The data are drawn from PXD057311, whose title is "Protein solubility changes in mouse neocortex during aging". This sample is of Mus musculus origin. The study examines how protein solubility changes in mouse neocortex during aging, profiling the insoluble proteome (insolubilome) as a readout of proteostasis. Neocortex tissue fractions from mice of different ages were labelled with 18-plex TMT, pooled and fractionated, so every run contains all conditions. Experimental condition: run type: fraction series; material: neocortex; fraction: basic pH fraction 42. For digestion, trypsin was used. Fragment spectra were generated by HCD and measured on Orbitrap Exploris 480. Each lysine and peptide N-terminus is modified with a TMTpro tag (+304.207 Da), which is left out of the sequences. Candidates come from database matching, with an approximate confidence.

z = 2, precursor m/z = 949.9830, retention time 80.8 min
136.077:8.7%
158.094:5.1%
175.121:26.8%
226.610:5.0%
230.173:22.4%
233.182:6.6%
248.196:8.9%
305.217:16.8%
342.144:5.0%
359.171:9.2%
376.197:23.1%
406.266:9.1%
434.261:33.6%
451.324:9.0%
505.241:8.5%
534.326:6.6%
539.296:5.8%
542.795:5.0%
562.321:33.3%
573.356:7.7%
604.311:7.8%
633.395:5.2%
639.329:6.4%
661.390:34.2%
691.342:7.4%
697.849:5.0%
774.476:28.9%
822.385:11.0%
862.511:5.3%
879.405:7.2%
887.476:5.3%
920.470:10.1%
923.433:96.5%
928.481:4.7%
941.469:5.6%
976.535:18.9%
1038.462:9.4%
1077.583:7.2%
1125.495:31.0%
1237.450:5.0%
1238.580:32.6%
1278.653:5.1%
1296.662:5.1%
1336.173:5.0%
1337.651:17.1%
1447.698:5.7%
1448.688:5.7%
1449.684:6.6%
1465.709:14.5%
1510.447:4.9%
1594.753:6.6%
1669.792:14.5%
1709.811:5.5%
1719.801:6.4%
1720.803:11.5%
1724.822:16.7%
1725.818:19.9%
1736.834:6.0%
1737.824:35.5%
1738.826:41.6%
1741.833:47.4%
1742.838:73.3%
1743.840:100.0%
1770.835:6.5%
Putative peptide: EQVLSDTMSVENSR (almost certain)
Modified residues: only the fixed ones
Theoretical neutral mass: 1897.9376 Da
Precursor error: +7.3 ppm
Share of listed intensity explained: 49%
Backbone bonds with an ion: 12 of 13
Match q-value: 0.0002
From protein: Lysosomal-trafficking regulator (Lyst, P97412)
Location: 212-225
Organism: Mus musculus
Measured neutral mass: 1897.951 Da
Explained peaks:
158.094 y1-NH3
175.121 y1
305.217 tag ion
359.171 y3-NH3
376.197 y3
406.266 a1
434.261 b1
505.241 y4
534.326 a2
562.321 b2
604.311 y5
633.395 a3
661.390 b3
691.342 y6
774.476 b4
822.385 y7
923.433 y8
941.469 precursor-NH3 2+
976.535 b6
1038.462 y9
1077.583 b7
1125.495 y10
1238.580 y11
1337.651 y12
1447.698 y13-H2O
1448.688 y13-NH3
1449.684 y13-NH3 M+1
1465.709 y13